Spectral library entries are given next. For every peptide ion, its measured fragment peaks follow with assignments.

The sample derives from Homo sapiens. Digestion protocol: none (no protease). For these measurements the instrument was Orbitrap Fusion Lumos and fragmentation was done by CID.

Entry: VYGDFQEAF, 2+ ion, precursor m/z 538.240
- 151.083/4.9
- 166.086/17.1 <y1>
- 178.257/6.1
- 178.266/1.7
- 182.081/1.3
- 235.144/2.9 <a2>
- 237.123/9.3 <y2>
- 278.113/1.0
- 279.097/3.5
- 281.050/3.5
- 283.048/3.9
- 299.061/1.5
- 301.058/3.0
- 329.701/1.0
- 348.154/5.7 <y3-18>
- 366.165/16.8 <y3>
- 402.242/1.3
- 411.169/1.1
- 411.673/1.2
- 426.164/1.2
- 435.187/9.0 <b4>
- 455.700/16.3
- 476.211/1.6 <y4-18>
- 480.223/2.7
- 481.259/2.9
- 493.298/6.9
- 494.225/18.8 <y4>
- 505.106/12.6
- 505.838/1.0
- 515.235/1.3
- 515.715/1.4
- 516.215/1.6
- 520.144/1.7
- 520.220/6.8
- 520.351/2.1
- 520.395/1.2
- 520.809/1.5
- 521.137/14.3
- 523.758/1.4
- 582.255/21.1 <b5>
- 598.328/1.1
- 603.197/1.4
- 641.291/5.0 <y5>
- 644.278/1.3
- 649.316/1.3
- 685.437/1.0
- 685.827/1.1
- 699.422/1.5
- 710.315/33.6 <b6>
- 796.389/3.4
- 797.394/3.4
- 815.536/1.1
- 839.356/26.2 <b7>
- 892.384/4.3 <b8-18>
- 893.368/7.3 <b8-17>
- 910.393/100.0 <b8>
- 944.488/1.5
Match confidence: 99%

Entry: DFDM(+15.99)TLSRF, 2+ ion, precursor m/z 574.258
- 166.086/4.3 <y1>
- 178.259/28.7
- 235.108/22.3 <a2>
- 263.103/12.6 <b2>
- 279.097/12.3
- 322.187/25.8 <y2>
- 358.218/4.1
- 393.225/5.3
- 409.219/59.0 <y3>
- 418.092/4.4
- 426.170/5.5
- 434.205/9.0 <y7-18(2+)>
- 443.211/5.1 <y7(2+)>
- 459.189/4.3
- 459.718/5.6
- 473.707/12.3
- 474.181/3.9
- 476.220/4.0
- 476.720/4.5
- 477.719/12.9
- 482.713/45.9 <b8-18(2+)>
- 491.718/100.0 <b8(2+)>
- 491.781/3.7
- 495.239/3.8
- 508.198/5.4
- 508.236/14.7 <y8-17(2+)>
- 508.730/4.4
- 510.217/3.7
- 522.303/24.7 <y4>
- 525.167/5.3 <b4>
- 534.226/3.8
- 534.339/5.0
- 543.349/4.1
- 551.254/20.5
- 551.971/3.7
- 555.762/4.8
- 556.199/17.9
- 556.242/14.8
- 556.278/18.6
- 556.320/3.9
- 556.746/20.9
- 608.203/3.9 <b5-18>
- 614.211/3.7
- 623.351/14.6 <y5>
- 670.312/3.9
- 672.322/5.6
- 721.286/21.7 <b6-18>
- 739.295/27.6 <b6>
- 742.440/3.9
- 752.379/4.2 <y6-18>
- 768.421/4.7
- 770.387/16.1 <y6>
- 785.441/14.8
- 808.315/6.0 <b7-18>
- 826.329/5.8 <b7>
- 841.420/5.9
- 851.339/3.6
- 867.404/5.1 <y7-18>
- 869.440/31.1
- 885.415/34.4 <y7>
- 964.426/5.5 <b8-18>
- 965.424/11.6
- 974.513/4.2
- 982.434/67.6 <b8>
Match confidence: 99%

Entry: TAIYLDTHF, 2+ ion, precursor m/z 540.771
- 151.082/6.0
- 173.091/5.3 <b2>
- 221.128/13.2
- 241.154/6.7
- 249.123/6.9
- 251.163/7.8
- 260.034/7.7
- 279.137/11.5
- 286.175/11.5 <b3>
- 329.149/14.1
- 352.111/8.5
- 353.092/7.6
- 353.124/5.3
- 392.220/6.6
- 401.717/5.8
- 404.192/5.9 <y3>
- 406.091/100.0
- 421.130/6.4
- 449.240/6.2 <b4>
- 453.207/16.8
- 454.728/17.2 <y7(2+)>
- 457.244/8.9
- 458.231/5.7 <b8(2+)>
- 479.176/5.8
- 490.277/44.8
- 494.224/5.9
- 495.216/6.6
- 504.141/6.1
- 504.317/6.5
- 505.205/7.3
- 505.272/16.0
- 508.246/6.3
- 511.251/7.7
- 519.220/17.9 <y4>
- 522.154/28.6
- 522.196/18.7
- 522.376/14.5
- 522.766/5.9
- 523.059/13.0
- 523.174/6.4
- 523.211/29.0
- 523.249/9.5
- 523.287/11.8
- 558.041/9.5
- 562.323/7.4 <b5>
- 570.327/15.8
- 574.251/13.3
- 577.301/6.0
- 592.261/15.4
- 603.361/6.2
- 607.306/6.4
- 624.336/8.0
- 632.303/22.2 <y5>
- 647.351/5.3
- 691.294/9.3
- 716.324/6.5
- 718.390/8.2
- 752.429/9.9
- 795.367/58.3 <y6>
- 804.376/21.8
- 833.415/46.6
- 908.450/29.8 <y7>
- 915.461/9.5 <b8>
- 917.462/19.3
Match confidence: 99%

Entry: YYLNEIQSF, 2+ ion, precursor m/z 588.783
- 178.259/12.5
- 219.076/4.0
- 242.150/2.1 <internal IQ>
- 253.118/23.9 <y2>
- 299.139/5.3 <a2>
- 327.133/9.1 <b2>
- 345.132/1.6
- 363.166/13.0 <y3-18>
- 364.147/3.0 <y3-17>
- 381.176/37.3 <y3>
- 407.167/7.1
- 420.277/2.7
- 421.277/6.3
- 422.269/4.8
- 427.250/4.3
- 440.217/10.8 <b3>
- 476.250/11.1 <y4-18>
- 494.260/87.4 <y4>
- 497.776/2.3
- 501.281/2.2
- 505.773/2.4
- 506.243/2.2
- 506.284/2.3
- 508.279/2.2
- 522.760/2.2
- 523.261/2.5
- 524.282/1.6
- 525.285/1.7
- 554.263/8.3 <b4>
- 557.270/5.3
- 565.728/1.8
- 566.232/2.0
- 570.262/2.1
- 570.542/1.8
- 570.712/2.1
- 570.769/6.2
- 570.911/1.8
- 571.219/8.9
- 571.268/17.4
- 571.330/6.6
- 606.261/2.1
- 607.274/1.5
- 614.674/1.5
- 623.303/5.2 <y5>
- 638.369/1.5
- 665.297/1.9 <b5-18>
- 666.278/4.5 <b5-17>
- 683.303/100.0 <b5>
- 719.336/2.1 <y6-18>
- 737.346/13.6 <y6>
- 779.360/9.6 <b6-17>
- 785.422/2.4
- 796.388/54.8 <b6>
- 832.423/8.4 <y7-18>
- 849.456/4.2
- 865.495/1.8
- 907.419/7.7 <b7-17>
- 909.496/1.6
- 924.446/42.3 <b7>
- 939.451/6.0
- 993.473/1.5 <b8-18>
- 994.457/4.6 <b8-17>
- 1010.394/2.3
- 1011.477/9.5 <b8>
Match confidence: 99%

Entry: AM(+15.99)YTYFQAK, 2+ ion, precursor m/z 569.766
- 151.083/10.6
- 178.262/11.2
- 219.080/9.3 <b2>
- 235.119/11.0
- 303.143/2.7
- 318.145/2.2 <b3-64>
- 364.176/20.8
- 382.142/10.6 <b3>
- 403.162/1.9
- 404.166/1.9
- 404.192/4.9
- 419.206/5.5
- 447.756/16.9
- 452.702/2.9
- 475.250/2.0
- 478.208/2.6
- 483.191/4.6 <b4>
- 487.214/2.1
- 493.277/19.0 <y4>
- 494.749/6.0
- 496.289/1.9
- 500.743/23.0
- 503.262/3.2
- 503.725/5.8
- 511.244/2.5
- 516.244/2.6
- 517.248/2.8
- 519.263/5.6
- 521.235/6.1
- 528.268/56.7
- 534.248/7.1 <y8(2+)>
- 537.273/6.9
- 537.319/1.9
- 537.766/19.0 <prec-64(2+)>
- 539.362/1.9
- 547.249/2.9
- 551.138/1.8
- 551.257/10.9
- 551.336/2.6
- 554.122/2.0
- 555.268/2.2
- 598.504/2.1
- 603.345/6.7
- 618.291/2.2
- 628.246/3.2 <b5-18>
- 636.247/6.0
- 646.257/4.4 <b5>
- 656.342/16.5 <y5>
- 680.135/2.0
- 692.362/3.1
- 735.313/6.7
- 748.449/2.4
- 754.363/2.1
- 756.356/10.7
- 757.387/29.4 <y6>
- 818.350/2.6
- 836.357/2.9
- 902.442/13.1 <y7-18>
- 903.432/25.7 <y7-17>
- 920.451/100.0 <y7>
- 988.489/1.9
- 992.415/2.3 <b8>
- 1000.475/3.1
- 1001.478/5.8
Match confidence: 99%